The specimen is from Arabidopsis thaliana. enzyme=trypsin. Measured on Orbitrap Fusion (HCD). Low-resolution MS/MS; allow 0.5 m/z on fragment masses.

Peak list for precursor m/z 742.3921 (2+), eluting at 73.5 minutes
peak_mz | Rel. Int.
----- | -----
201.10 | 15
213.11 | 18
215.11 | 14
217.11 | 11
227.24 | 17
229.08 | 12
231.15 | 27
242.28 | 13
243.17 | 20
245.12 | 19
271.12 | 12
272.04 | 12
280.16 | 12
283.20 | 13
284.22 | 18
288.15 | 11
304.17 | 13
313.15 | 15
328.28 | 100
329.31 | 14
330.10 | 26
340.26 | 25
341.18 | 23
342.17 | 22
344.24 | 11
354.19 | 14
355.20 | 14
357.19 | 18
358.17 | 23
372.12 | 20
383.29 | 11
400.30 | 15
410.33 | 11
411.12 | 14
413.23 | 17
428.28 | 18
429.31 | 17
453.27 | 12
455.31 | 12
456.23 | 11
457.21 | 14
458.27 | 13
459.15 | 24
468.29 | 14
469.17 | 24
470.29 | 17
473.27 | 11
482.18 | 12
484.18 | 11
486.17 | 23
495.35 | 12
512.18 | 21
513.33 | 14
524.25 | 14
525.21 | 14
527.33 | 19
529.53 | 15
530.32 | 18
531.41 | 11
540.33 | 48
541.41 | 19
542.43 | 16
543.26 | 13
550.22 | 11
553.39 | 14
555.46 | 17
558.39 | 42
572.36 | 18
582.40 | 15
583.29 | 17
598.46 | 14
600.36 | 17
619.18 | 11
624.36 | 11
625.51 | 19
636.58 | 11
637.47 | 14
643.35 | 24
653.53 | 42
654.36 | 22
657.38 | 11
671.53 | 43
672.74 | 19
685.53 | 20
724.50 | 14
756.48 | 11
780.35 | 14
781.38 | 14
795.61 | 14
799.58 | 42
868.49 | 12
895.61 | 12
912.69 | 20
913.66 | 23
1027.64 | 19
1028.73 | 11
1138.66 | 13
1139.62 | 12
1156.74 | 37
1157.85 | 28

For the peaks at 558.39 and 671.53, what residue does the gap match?
The difference is 113.14, which corresponds to leucine or isoleucine (L/I), residue mass 113.08.

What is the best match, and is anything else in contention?
  AAGATWIQLDEPVL, 99%

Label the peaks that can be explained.
328.28 (y3); 540.33 (b6-H2O); 541.41 (b6-H2O iso1); 558.39 (b6); 572.36 (y5); 653.53 (b7-H2O); 654.36 (b7-H2O iso1); 671.53 (b7); 685.53 (y6); 795.61 (y7-H2O); 799.58 (b8); 895.61 (b9-NH3); 912.69 (b9); 1027.64 (b10); 1028.73 (b10 iso1); 1138.66 (b11-H2O); 1156.74 (b11); 1157.85 (b11 iso1)

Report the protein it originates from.
5-methyltetrahydropteroyltriglutamate--homocysteine methyltransferase 1 (MS1, O50008), residues 197 to 210 (not unique: other genes encoding it, 1).